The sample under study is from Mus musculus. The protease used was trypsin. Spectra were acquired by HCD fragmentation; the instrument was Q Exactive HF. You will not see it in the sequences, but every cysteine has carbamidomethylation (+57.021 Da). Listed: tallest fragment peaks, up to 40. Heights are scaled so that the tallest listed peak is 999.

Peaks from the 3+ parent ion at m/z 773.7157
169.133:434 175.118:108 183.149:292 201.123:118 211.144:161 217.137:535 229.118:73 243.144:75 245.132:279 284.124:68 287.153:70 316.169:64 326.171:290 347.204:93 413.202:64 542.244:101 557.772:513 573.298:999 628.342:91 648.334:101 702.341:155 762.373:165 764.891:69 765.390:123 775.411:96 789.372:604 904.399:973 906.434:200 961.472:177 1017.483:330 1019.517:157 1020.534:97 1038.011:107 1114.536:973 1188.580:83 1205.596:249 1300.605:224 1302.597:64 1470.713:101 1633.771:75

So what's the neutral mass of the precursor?
2318.125 Da, i.e. (m/z − 1.00728) × 3.

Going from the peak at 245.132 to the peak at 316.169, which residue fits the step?
The residue mass of alanine (A) is 71.037, which matches the gap of 71.037.

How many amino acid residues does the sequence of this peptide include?
Its length is 21 residues.

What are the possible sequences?
1. IMAQNKYGIGEPLDSEPETAR 99%

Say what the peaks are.
175.12 → y1
183.15 → internal PL-28
201.12 → internal LD-28
211.14 → internal PL
217.14 → a2
229.12 → internal LD
243.14 → internal NK
245.13 → b2
284.12 → internal GEP
287.15 → y5(2+)
316.17 → b3
326.17 → internal PLD
347.20 → y3
413.20 → internal PLDS
542.24 → internal PLDSE
557.77 → y10(2+)
573.30 → y5
702.34 → y6
789.37 → y7
904.40 → y8
1017.48 → y9
1038.01 → y19(2+)
1114.54 → y10
1188.58 → b11-17
1205.60 → b11
1300.61 → y12
1470.71 → y14
1633.77 → y15

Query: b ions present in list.
b2, b3 and b11.

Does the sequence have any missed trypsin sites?
Yes, 1: after K6.